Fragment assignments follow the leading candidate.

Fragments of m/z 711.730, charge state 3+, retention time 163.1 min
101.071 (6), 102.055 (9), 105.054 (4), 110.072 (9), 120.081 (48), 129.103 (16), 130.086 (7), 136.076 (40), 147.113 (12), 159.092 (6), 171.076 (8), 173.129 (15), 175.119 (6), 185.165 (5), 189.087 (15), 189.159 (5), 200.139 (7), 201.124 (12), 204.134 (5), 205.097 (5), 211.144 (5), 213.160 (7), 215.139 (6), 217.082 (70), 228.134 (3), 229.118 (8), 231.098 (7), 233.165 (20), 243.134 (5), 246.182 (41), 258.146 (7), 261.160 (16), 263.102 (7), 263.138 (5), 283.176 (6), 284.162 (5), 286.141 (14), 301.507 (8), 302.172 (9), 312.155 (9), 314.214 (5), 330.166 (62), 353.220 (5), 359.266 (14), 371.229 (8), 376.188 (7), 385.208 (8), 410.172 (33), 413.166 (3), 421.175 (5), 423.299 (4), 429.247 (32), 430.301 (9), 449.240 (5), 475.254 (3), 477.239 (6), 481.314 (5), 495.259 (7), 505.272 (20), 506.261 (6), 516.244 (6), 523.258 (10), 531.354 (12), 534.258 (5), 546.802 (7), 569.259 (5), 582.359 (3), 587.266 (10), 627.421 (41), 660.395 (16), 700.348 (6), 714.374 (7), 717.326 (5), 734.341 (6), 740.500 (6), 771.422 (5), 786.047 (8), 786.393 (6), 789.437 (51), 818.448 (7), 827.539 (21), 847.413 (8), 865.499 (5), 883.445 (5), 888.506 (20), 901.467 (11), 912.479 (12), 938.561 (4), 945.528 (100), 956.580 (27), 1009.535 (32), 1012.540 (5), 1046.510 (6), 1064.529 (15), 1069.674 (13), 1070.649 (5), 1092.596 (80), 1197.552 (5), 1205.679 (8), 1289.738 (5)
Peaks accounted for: 147.113 -> y1 +K; 246.182 -> y2 +V; 173.129 -> y3^2 +V; 627.421 -> y5 +PK(cam); 314.214 -> y5^2; 740.500 -> y6 +L; 827.539 -> y7 +S; 956.580 -> y8 +E; 1069.674 -> y9 +I; 1289.738 -> y11 +GY; 818.448 -> y15^2; 229.118 -> b2 +LD; 286.141 -> b3 +G; 901.467 -> b10; 1064.529 -> b11 +Y; 129.103 -> y1-H2O; 130.086 -> y1-NH3; 938.561 -> y8-H2O; 883.445 -> b10-H2O; 1046.510 -> b11-H2O; 201.124 -> a2; 258.146 -> a3; 312.155 -> int(IES-H2O); 330.166 -> int(IES); 371.229 -> int(LVGT); 385.208 -> int(DGLV); 481.314 -> int(PK(cam)VV); 102.055 -> imm(E); 136.076 -> imm(Y)
Rank 1: LDGLVGTSTGYIESLPK(cam)VVK
Estimated confidence: 70%
Measured neutral mass: 2132.168 Da

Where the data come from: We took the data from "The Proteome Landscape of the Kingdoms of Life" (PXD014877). The digest was prepared with trypsin. Fragmentation: HCD; instrument: Q Exactive.